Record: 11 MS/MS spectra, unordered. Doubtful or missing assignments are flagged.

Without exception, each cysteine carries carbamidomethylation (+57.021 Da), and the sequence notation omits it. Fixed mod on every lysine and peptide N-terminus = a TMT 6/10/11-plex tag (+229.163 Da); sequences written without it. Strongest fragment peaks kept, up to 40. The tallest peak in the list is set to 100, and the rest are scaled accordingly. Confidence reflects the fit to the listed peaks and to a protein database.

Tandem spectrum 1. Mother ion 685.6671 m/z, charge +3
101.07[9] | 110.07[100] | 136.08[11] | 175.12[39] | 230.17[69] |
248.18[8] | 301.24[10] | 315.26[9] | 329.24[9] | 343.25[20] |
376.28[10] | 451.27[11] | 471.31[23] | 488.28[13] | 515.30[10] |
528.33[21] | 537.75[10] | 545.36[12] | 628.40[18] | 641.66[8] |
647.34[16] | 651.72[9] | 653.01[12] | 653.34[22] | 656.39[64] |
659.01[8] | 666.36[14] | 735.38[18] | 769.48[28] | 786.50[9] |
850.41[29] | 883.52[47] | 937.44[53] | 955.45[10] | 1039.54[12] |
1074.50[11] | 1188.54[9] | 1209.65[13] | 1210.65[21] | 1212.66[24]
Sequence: IQGQLNHSDS[Phospho]SQYIR
P(correct): 95%
Monoisotopic mass: 2053.9785 Da
Precursor error: +0.5 ppm
Matched intensity: 76%
Taxon: Rattus norvegicus
Precursor neutral mass: 2053.979 Da
Annotated peaks:
101.07[9] immonium Q | 110.07[100] immonium H | 136.08[11] immonium Y | 175.12[39] y1 | 230.17[69] tag ion |
248.18[8] unknown | 301.24[10] unknown | 315.26[9] a1 | 329.24[9] unknown | 343.25[20] b1 |
376.28[10] unknown | 451.27[11] y3 | 471.31[23] b2 | 488.28[13] unknown | 515.30[10] unknown |
528.33[21] b3 | 537.75[10] y9-H3PO4++ | 545.36[12] unknown | 628.40[18] a4 | 641.66[8] unknown |
647.34[16] unknown | 651.72[9] unknown | 653.01[12] parent-H3PO4+++ | 653.34[22] parent-H3PO4+++ isotope | 656.39[64] b4 |
659.01[8] unknown | 666.36[14] y5 | 735.38[18] y6-H3PO4 | 769.48[28] b5 | 786.50[9] unknown |
850.41[29] y7-H3PO4 | 883.52[47] b6 | 937.44[53] y8-H3PO4 | 955.45[10] unknown | 1039.54[12] unknown |
1074.50[11] y9-H3PO4 | 1188.54[9] y10-H3PO4 | 1209.65[13] unknown | 1210.65[21] unknown | 1212.66[24] unknown

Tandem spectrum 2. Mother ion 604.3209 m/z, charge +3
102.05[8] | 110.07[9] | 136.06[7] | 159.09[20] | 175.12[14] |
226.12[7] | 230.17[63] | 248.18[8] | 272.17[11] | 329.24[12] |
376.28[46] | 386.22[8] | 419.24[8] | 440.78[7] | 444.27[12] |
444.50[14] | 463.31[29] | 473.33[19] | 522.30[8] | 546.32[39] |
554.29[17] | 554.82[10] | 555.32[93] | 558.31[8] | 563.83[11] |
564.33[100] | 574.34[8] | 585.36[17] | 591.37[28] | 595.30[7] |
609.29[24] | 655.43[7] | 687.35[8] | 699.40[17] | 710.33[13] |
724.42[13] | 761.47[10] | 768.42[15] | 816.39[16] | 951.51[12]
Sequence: VAGQNS[Phospho]PSGIQSK
P(correct): 90%
Close rivals: VAGQNSPS[Phospho]GIQSK 5%
Monoisotopic mass: 1809.9392 Da
Precursor error: +0.9 ppm
Matched intensity: 31%
Precursor neutral mass: 1809.941 Da
Annotated peaks for the first candidate:
102.05[8] unknown | 110.07[9] unknown | 136.06[7] unknown | 159.09[20] unknown | 175.12[14] unknown |
226.12[7] unknown | 230.17[63] tag ion | 248.18[8] unknown | 272.17[11] unknown | 329.24[12] b1 |
376.28[46] y1 | 386.22[8] unknown | 419.24[8] unknown | 440.78[7] unknown | 444.27[12] unknown |
444.50[14] unknown | 463.31[29] y2 | 473.33[19] unknown | 522.30[8] unknown | 546.32[39] unknown |
554.29[17] unknown | 554.82[10] unknown | 555.32[93] unknown | 558.31[8] unknown | 563.83[11] unknown |
564.33[100] unknown | 574.34[8] y3-NH3 | 585.36[17] b4 | 591.37[28] y3 | 595.30[7] unknown |
609.29[24] unknown | 655.43[7] unknown | 687.35[8] unknown | 699.40[17] b5 | 710.33[13] unknown |
724.42[13] unknown | 761.47[10] y5 | 768.42[15] b6-H3PO4 | 816.39[16] unknown | 951.51[12] unknown

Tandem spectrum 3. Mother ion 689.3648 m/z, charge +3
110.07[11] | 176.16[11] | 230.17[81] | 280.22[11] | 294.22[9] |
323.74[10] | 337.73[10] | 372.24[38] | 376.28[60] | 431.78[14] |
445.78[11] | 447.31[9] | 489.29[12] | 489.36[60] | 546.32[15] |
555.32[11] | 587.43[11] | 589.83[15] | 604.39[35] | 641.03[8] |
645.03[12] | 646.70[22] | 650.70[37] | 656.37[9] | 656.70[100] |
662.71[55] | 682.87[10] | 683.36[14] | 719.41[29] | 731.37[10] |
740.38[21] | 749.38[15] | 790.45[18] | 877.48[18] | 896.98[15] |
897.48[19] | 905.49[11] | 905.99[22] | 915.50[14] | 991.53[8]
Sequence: KSS[Phospho]FSNSADDIK
P(correct): 95%
Close rivals: KS[Phospho]SFSNSADDIK 5%
Monoisotopic mass: 2065.0701 Da
Precursor error: +1.2 ppm
Matched intensity: 64%
Taxon: Rattus norvegicus
Precursor neutral mass: 2065.073 Da
Annotated peaks for the first candidate:
110.07[11] unknown | 176.16[11] unknown | 230.17[81] tag ion | 280.22[11] unknown | 294.22[9] b1++ |
323.74[10] unknown | 337.73[10] b2++ | 372.24[38] b3-H3PO4++ | 376.28[60] y1 | 431.78[14] unknown |
445.78[11] b4-H3PO4++ | 447.31[9] unknown | 489.29[12] b5-H3PO4++ | 489.36[60] y2 | 546.32[15] b6-H3PO4++ |
555.32[11] unknown | 587.43[11] b1 | 589.83[15] b7-H3PO4++ | 604.39[35] y3 | 641.03[8] unknown |
645.03[12] unknown | 646.70[22] unknown | 650.70[37] unknown | 656.37[9] unknown | 656.70[100] parent-H3PO4+++ |
662.71[55] unknown | 682.87[10] b9-H3PO4++ | 683.36[14] parent-H2O+++ | 719.41[29] y4 | 731.37[10] unknown |
740.38[21] b10-H3PO4++ | 749.38[15] unknown | 790.45[18] y5 | 877.48[18] y6 | 896.98[15] unknown |
897.48[19] unknown | 905.49[11] unknown | 905.99[22] unknown | 915.50[14] unknown | 991.53[8] y7

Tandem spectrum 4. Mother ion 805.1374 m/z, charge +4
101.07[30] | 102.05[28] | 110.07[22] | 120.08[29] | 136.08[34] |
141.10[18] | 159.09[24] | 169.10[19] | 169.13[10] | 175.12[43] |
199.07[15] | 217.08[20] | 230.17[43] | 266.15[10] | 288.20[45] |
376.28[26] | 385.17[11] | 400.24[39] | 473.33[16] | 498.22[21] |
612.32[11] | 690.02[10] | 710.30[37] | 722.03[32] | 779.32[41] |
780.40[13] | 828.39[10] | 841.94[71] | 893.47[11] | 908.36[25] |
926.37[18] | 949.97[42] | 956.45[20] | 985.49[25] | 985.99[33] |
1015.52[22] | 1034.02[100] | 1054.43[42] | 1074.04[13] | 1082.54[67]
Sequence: TS[Phospho]PDSEQPPASEPVWERPWSVEEIR
P(correct): 75%
Close rivals: T[Phospho]SPDSEQPPASEPVWERPWSVEEIR 10%
Precursor neutral mass: 3216.520 Da
Annotated peaks for the first candidate:
101.07[30] immonium Q | 102.05[28] immonium E | 110.07[22] unknown | 120.08[29] unknown | 136.08[34] unknown |
141.10[18] PA-CO internal | 159.09[24] immonium W | 169.10[19] PA internal | 169.13[10] unknown | 175.12[43] y1 |
199.07[15] SE-H2O internal | 217.08[20] SE internal | 230.17[43] tag ion | 266.15[10] PPA internal | 288.20[45] y2 |
376.28[26] unknown | 385.17[11] PASE internal | 400.24[39] b2-H3PO4 | 473.33[16] unknown | 498.22[21] b2 |
612.32[11] b4-H3PO4 | 690.02[10] unknown | 710.30[37] b4 | 722.03[32] y18+++ | 779.32[41] b5-H2O |
780.40[13] unknown | 828.39[10] b6-H3PO4 | 841.94[71] y13++ | 893.47[11] unknown | 908.36[25] b6-H2O |
926.37[18] b6 | 949.97[42] y15++ | 956.45[20] b7-H3PO4 | 985.49[25] y16++ | 985.99[33] y16++ isotope |
1015.52[22] y8 | 1034.02[100] y17++ | 1054.43[42] b7 | 1074.04[13] y18-NH3++ | 1082.54[67] y18++

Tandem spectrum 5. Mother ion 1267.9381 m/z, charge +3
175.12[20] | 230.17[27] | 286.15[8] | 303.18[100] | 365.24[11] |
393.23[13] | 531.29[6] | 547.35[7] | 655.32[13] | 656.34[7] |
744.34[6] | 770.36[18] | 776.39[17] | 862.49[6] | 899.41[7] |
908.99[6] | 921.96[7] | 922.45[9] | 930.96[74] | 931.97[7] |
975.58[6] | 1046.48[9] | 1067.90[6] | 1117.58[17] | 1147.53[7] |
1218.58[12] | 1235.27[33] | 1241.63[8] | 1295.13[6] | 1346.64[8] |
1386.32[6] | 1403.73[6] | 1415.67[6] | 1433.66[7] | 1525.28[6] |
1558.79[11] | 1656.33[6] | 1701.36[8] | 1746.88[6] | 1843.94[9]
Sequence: YFDDEFTAQSITIT[Phospho]PPDRYDSLGSLELDQR
P(correct): 65%
Close rivals: YFDDEFTAQSIT[Phospho]ITPPDRYDSLGSLELDQR 15%; YFDDEFTAQS[Phospho]ITITPPDRYDSLGSLELDQR 10%
Taxon: Rattus norvegicus
Precursor neutral mass: 3800.792 Da
Annotated peaks for the first candidate:
175.12[20] y1 | 230.17[27] tag ion | 286.15[8] y2-NH3 | 303.18[100] y2 | 365.24[11] a1 |
393.23[13] b1 | 531.29[6] y4 | 547.35[7] unknown | 655.32[13] b3 | 656.34[7] unknown |
744.34[6] unknown | 770.36[18] b4 | 776.39[17] y13++ | 862.49[6] unknown | 899.41[7] b5 |
908.99[6] unknown | 921.96[7] y16-H2O++ | 922.45[9] y16-NH3++ | 930.96[74] y16++ | 931.97[7] unknown |
975.58[6] unknown | 1046.48[9] b6 | 1067.90[6] unknown | 1117.58[17] y10 | 1147.53[7] b7 |
1218.58[12] unknown | 1235.27[33] parent-H3PO4+++ | 1241.63[8] unknown | 1295.13[6] unknown | 1346.64[8] b9 |
1386.32[6] unknown | 1403.73[6] unknown | 1415.67[6] unknown | 1433.66[7] b10 | 1525.28[6] unknown |
1558.79[11] unknown | 1656.33[6] unknown | 1701.36[8] unknown | 1746.88[6] unknown | 1843.94[9] unknown

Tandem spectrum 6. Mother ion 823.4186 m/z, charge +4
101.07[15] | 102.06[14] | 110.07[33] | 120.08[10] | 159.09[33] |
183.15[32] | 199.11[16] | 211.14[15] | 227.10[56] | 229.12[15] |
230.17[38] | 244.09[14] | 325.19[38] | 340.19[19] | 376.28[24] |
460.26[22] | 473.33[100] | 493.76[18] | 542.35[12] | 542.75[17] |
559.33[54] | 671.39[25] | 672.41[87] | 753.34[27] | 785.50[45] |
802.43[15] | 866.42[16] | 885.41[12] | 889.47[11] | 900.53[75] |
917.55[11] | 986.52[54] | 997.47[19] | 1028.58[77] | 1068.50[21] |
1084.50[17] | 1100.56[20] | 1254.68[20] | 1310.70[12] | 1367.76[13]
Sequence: TEVLLDQPEIWGSGQPINPSMES[Phospho]PK
P(correct): 99%
Monoisotopic mass: 3289.6347 Da
Precursor error: +3.2 ppm
Matched intensity: 87%
Taxon: Rattus norvegicus
Precursor neutral mass: 3289.645 Da
Annotated peaks:
101.07[15] immonium Q | 102.06[14] immonium E | 110.07[33] unknown | 120.08[10] unknown | 159.09[33] immonium W |
183.15[32] PI-CO internal | 199.11[16] PE-CO internal | 211.14[15] PI internal | 227.10[56] PE internal | 229.12[15] EV internal |
230.17[38] tag ion | 244.09[14] DQ internal | 325.19[38] PIN internal | 340.19[19] PEI internal | 376.28[24] y1 |
460.26[22] b2 | 473.33[100] y2 | 493.76[18] y7-H3PO4++ | 542.35[12] y3-H3PO4 | 542.75[17] y7++ |
559.33[54] b3 | 671.39[25] y4-H3PO4 | 672.41[87] b4 | 753.34[27] unknown | 785.50[45] b5 |
802.43[15] y5-H3PO4 | 866.42[16] unknown | 885.41[12] unknown | 889.47[11] y6-H3PO4 | 900.53[75] b6 |
917.55[11] unknown | 986.52[54] y7-H3PO4 | 997.47[19] unknown | 1028.58[77] b7 | 1068.50[21] unknown |
1084.50[17] y7 | 1100.56[20] y8-H3PO4 | 1254.68[20] b9 | 1310.70[12] y10-H3PO4 | 1367.76[13] b10

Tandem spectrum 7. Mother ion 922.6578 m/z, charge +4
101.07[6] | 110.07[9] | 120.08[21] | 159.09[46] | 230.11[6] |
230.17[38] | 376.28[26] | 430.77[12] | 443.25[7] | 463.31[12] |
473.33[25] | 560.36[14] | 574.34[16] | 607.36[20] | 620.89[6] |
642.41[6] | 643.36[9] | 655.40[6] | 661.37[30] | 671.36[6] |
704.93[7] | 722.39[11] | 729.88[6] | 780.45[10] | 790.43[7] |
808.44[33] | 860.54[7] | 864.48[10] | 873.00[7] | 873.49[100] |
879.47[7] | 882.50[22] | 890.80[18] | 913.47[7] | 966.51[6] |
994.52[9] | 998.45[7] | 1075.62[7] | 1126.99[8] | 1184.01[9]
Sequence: STGVSFWTQDS[Phospho]DENEQERQSDTEDGSSK
P(correct): 35%
Close rivals: STGVSFWTQDSDENEQERQS[Phospho]DTEDGSSK 35%; STGVSFWTQDSDENEQERQSDT[Phospho]EDGSSK 15%; other 15%
Taxon: Rattus norvegicus
Precursor neutral mass: 3686.602 Da
Annotated peaks for the first candidate:
101.07[6] immonium Q | 110.07[9] unknown | 120.08[21] immonium F | 159.09[46] immonium W | 230.11[6] TQ internal |
230.17[38] tag ion | 376.28[26] y1 | 430.77[12] unknown | 443.25[7] unknown | 463.31[12] y2 |
473.33[25] unknown | 560.36[14] unknown | 574.34[16] b4 | 607.36[20] y4 | 620.89[6] unknown |
642.41[6] unknown | 643.36[9] b5-H2O | 655.40[6] unknown | 661.37[30] b5 | 671.36[6] unknown |
704.93[7] unknown | 722.39[11] y5 | 729.88[6] unknown | 780.45[10] a6 | 790.43[7] b6-H2O |
808.44[33] b6 | 860.54[7] unknown | 864.48[10] unknown | 873.00[7] unknown | 873.49[100] unknown |
879.47[7] unknown | 882.50[22] unknown | 890.80[18] unknown | 913.47[7] unknown | 966.51[6] unknown |
994.52[9] b7 | 998.45[7] unknown | 1075.62[7] unknown | 1126.99[8] unknown | 1184.01[9] y19-H3PO4++

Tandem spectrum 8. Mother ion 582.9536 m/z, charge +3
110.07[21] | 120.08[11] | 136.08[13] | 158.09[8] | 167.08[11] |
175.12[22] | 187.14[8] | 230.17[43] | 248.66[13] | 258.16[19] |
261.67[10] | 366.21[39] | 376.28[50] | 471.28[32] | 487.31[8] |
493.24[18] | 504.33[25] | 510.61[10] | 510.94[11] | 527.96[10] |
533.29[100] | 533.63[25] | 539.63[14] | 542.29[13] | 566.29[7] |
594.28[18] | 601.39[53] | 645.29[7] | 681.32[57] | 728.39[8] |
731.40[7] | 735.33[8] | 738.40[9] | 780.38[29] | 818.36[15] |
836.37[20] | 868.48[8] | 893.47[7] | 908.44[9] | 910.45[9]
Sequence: ATS[Phospho]PSTLVSTGSSSR
P(correct): 85%
Close rivals: AT[Phospho]SPSTLVSTGSSSR 10%
Monoisotopic mass: 1745.8400 Da
Precursor error: -0.6 ppm
Matched intensity: 33%
Taxon: Rattus norvegicus
Precursor neutral mass: 1745.839 Da
Annotated peaks for the first candidate:
110.07[21] unknown | 120.08[11] unknown | 136.08[13] unknown | 158.09[8] y1-NH3 | 167.08[11] unknown |
175.12[22] y1 | 187.14[8] unknown | 230.17[43] tag ion | 248.66[13] unknown | 258.16[19] unknown |
261.67[10] unknown | 366.21[39] unknown | 376.28[50] unknown | 471.28[32] b3-H3PO4 | 487.31[8] unknown |
493.24[18] y5 | 504.33[25] unknown | 510.61[10] unknown | 510.94[11] unknown | 527.96[10] unknown |
533.29[100] unknown | 533.63[25] unknown | 539.63[14] unknown | 542.29[13] unknown | 566.29[7] unknown |
594.28[18] y6 | 601.39[53] unknown | 645.29[7] unknown | 681.32[57] y7 | 728.39[8] unknown |
731.40[7] unknown | 735.33[8] b5-H2O | 738.40[9] unknown | 780.38[29] y8 | 818.36[15] unknown |
836.37[20] b6-H2O | 868.48[8] unknown | 893.47[7] y9 | 908.44[9] unknown | 910.45[9] unknown

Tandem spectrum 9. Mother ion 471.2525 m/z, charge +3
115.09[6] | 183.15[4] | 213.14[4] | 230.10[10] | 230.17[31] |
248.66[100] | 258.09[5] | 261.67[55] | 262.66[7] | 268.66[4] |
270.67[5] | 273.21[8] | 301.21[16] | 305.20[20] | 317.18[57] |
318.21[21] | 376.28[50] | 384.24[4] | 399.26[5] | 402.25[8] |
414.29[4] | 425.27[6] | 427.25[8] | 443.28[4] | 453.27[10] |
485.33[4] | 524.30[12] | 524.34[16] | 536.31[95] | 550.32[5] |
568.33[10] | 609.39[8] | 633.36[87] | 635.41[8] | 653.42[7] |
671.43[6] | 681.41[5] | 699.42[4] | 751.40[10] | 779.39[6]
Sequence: ATS[Phospho]PLPCK
P(correct): 99%
Monoisotopic mass: 1410.7348 Da
Precursor error: +0.6 ppm
Matched intensity: 55%
Taxon: Rattus norvegicus
Precursor neutral mass: 1410.736 Da
Annotated peaks:
115.09[6] unknown | 183.15[4] unknown | 213.14[4] unknown | 230.10[10] PC-CO internal | 230.17[31] tag ion |
248.66[100] unknown | 258.09[5] PC internal | 261.67[55] unknown | 262.66[7] unknown | 268.66[4] y2++ |
270.67[5] unknown | 273.21[8] a1 | 301.21[16] b1 | 305.20[20] unknown | 317.18[57] y3++ |
318.21[21] unknown | 376.28[50] y1 | 384.24[4] b2-H2O | 399.26[5] unknown | 402.25[8] b2 |
414.29[4] unknown | 425.27[6] unknown | 427.25[8] unknown | 443.28[4] unknown | 453.27[10] unknown |
485.33[4] unknown | 524.30[12] unknown | 524.34[16] unknown | 536.31[95] y2 | 550.32[5] unknown |
568.33[10] b4-H3PO4 | 609.39[8] unknown | 633.36[87] y3 | 635.41[8] unknown | 653.42[7] unknown |
671.43[6] unknown | 681.41[5] b5-H3PO4 | 699.42[4] unknown | 751.40[10] a5 | 779.39[6] b5

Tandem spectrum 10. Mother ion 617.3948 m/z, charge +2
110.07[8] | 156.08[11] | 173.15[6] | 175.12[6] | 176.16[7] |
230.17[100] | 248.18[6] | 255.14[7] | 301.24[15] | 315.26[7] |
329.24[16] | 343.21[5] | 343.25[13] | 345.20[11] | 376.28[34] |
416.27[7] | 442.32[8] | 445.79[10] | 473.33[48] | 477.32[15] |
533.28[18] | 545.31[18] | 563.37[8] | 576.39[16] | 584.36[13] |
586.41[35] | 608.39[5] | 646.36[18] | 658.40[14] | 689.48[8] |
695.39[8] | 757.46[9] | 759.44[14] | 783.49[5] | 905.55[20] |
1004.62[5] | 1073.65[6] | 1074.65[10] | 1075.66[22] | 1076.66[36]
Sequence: VSEIVTK
P(correct): 99%
Monoisotopic mass: 1232.7746 Da
Precursor error: +0.4 ppm
Matched intensity: 44%
Taxon: Rattus norvegicus
Precursor neutral mass: 1232.775 Da
Annotated peaks:
110.07[8] unknown | 156.08[11] unknown | 173.15[6] unknown | 175.12[6] unknown | 176.16[7] unknown |
230.17[100] tag ion | 248.18[6] unknown | 255.14[7] unknown | 301.24[15] a1 | 315.26[7] unknown |
329.24[16] b1 | 343.21[5] unknown | 343.25[13] unknown | 345.20[11] unknown | 376.28[34] y1 |
416.27[7] b2 | 442.32[8] unknown | 445.79[10] unknown | 473.33[48] unknown | 477.32[15] y2 |
533.28[18] unknown | 545.31[18] b3 | 563.37[8] unknown | 576.39[16] y3 | 584.36[13] unknown |
586.41[35] unknown | 608.39[5] parent-H2O++ | 646.36[18] unknown | 658.40[14] b4 | 689.48[8] y4 |
695.39[8] unknown | 757.46[9] b5 | 759.44[14] unknown | 783.49[5] unknown | 905.55[20] y6 |
1004.62[5] unknown | 1073.65[6] unknown | 1074.65[10] unknown | 1075.66[22] unknown | 1076.66[36] unknown

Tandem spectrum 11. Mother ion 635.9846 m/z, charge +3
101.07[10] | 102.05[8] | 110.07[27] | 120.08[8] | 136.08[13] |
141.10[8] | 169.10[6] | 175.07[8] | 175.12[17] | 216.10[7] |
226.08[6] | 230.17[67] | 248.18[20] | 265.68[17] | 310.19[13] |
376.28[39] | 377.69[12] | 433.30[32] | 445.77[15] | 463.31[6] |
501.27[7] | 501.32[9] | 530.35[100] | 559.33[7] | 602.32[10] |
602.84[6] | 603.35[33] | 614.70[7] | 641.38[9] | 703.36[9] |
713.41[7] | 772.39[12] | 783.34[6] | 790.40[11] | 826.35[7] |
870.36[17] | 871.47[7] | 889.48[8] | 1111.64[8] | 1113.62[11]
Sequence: AMS[Phospho]TTSVSSSQPGK
P(correct): 85%
Close rivals: AMST[Phospho]TSVSSSQPGK 10%
Monoisotopic mass: 1904.9320 Da
Precursor error: -0.0 ppm
Matched intensity: 57%
Taxon: Rattus norvegicus
Precursor neutral mass: 1904.932 Da
Annotated peaks for the first candidate:
101.07[10] immonium Q | 102.05[8] unknown | 110.07[27] unknown | 120.08[8] unknown | 136.08[13] unknown |
141.10[8] unknown | 169.10[6] unknown | 175.07[8] SS internal | 175.12[17] unknown | 216.10[7] SQ internal |
226.08[6] unknown | 230.17[67] tag ion | 248.18[20] unknown | 265.68[17] y3++ | 310.19[13] unknown |
376.28[39] y1 | 377.69[12] unknown | 433.30[32] y2 | 445.77[15] unknown | 463.31[6] unknown |
501.27[7] b3-H3PO4 | 501.32[9] unknown | 530.35[100] y3 | 559.33[7] unknown | 602.32[10] b4-H3PO4 |
602.84[6] unknown | 603.35[33] unknown | 614.70[7] unknown | 641.38[9] y4-NH3 | 703.36[9] b5-H3PO4 |
713.41[7] unknown | 772.39[12] unknown | 783.34[6] b5-H2O | 790.40[11] b6-H3PO4 | 826.35[7] unknown |
870.36[17] b6-H2O | 871.47[7] unknown | 889.48[8] b7-H3PO4 | 1111.64[8] unknown | 1113.62[11] unknown

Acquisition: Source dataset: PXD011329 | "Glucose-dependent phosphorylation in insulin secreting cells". Sample: Rattus norvegicus. Peptides were generated by digestion with trypsin. MS used: LTQ Orbitrap Elite.